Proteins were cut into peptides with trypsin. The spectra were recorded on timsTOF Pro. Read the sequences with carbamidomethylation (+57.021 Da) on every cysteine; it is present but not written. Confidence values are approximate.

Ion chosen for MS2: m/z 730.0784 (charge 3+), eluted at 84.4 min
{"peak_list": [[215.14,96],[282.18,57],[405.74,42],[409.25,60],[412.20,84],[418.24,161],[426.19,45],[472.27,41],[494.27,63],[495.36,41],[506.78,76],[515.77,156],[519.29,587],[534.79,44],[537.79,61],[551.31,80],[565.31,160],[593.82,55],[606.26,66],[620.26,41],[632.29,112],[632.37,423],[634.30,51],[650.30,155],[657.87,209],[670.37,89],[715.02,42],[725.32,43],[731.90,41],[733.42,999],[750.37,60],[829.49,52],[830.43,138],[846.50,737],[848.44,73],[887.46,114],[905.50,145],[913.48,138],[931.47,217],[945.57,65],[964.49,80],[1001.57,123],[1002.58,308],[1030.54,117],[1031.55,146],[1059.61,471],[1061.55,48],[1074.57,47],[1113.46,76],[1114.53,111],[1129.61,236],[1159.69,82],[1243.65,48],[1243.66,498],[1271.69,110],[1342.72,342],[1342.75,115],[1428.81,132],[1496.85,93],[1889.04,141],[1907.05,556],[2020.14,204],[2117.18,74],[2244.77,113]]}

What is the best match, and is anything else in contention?
* APLPWQHTVVGGVLTLTSVGR | 0.99

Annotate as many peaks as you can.
y4+ 418.24
y5+ 519.29
y6+ 632.37
y7+ 733.42
y8+ 846.50
y9+ 945.57
y10+ 1002.58
y11+ 1059.61
y17++ 905.50
y18+ 1907.05
y19+ 2020.14
y20+ 2117.18
b3+ 282.18
b5+ 565.31
b7+ 830.43
b8+ 931.47
b9+ 1030.54
b9++ 515.77
b10+ 1129.61
b11++ 593.82
b12+ 1243.66
b13+ 1342.72
y18-H2O+ 1889.04
y19-H2O++ 1001.57
b8-H2O+ 913.48
b9-H2O++ 506.78
internal-LT 215.14
internal-PWQ 412.20
internal-PWQHT 650.30

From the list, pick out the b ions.
b3, b5, b7, b8, b9, b10, b11, b12 and b13.

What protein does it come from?
Basement membrane-specific heparan sulfate proteoglycan core protein (LOC106592278, A0ABM3CJF6, Salmo salar), residues 248 to 268 (shared; other genes: 3).

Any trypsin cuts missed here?
None.

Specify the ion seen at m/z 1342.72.
m/z 1342.72 is labelled b13+, which refers to the first 13 residues (APLPWQHTVVGGV), charge 1+.